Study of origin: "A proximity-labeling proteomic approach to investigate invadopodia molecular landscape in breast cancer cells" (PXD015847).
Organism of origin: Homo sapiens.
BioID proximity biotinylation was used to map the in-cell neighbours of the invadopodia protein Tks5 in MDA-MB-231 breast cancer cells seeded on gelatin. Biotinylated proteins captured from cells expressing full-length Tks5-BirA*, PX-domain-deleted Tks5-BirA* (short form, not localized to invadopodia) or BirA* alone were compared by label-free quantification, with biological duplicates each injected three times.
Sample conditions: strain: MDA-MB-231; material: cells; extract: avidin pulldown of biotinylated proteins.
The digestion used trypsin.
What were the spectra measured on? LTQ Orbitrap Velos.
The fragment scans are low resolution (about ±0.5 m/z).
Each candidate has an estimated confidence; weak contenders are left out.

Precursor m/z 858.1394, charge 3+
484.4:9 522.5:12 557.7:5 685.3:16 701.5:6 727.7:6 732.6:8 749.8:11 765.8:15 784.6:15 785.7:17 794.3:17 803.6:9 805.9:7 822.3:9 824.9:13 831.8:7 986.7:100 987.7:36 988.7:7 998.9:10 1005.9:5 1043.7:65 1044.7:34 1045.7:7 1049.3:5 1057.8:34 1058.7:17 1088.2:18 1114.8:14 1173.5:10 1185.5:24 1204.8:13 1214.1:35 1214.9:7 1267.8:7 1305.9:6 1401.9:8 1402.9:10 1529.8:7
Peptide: VETGVLK[Carbamidomethyl]PGMVVTFAPVNVTTEVK
Estimated probability: 20%
Other possibilities: VETGVLKPGM[Carbamidomethyl]VVTFAPVNVTTEVK [15%]
Too few site-determining ions to place the modification firmly.
Matched peaks (best match):
- b13 2+, 685.3
- b14-H2O 2+, 749.8
- b7, 784.6
- b15 2+, 794.3
- y9, 986.7
- b19 2+, 998.9
- y19 2+, 1043.7
- b20 2+, 1049.3
- y10, 1057.8
- y10 isotope, 1058.7
- y11, 1204.8
- b23 2+, 1214.1
- b12, 1267.8
- y12, 1305.9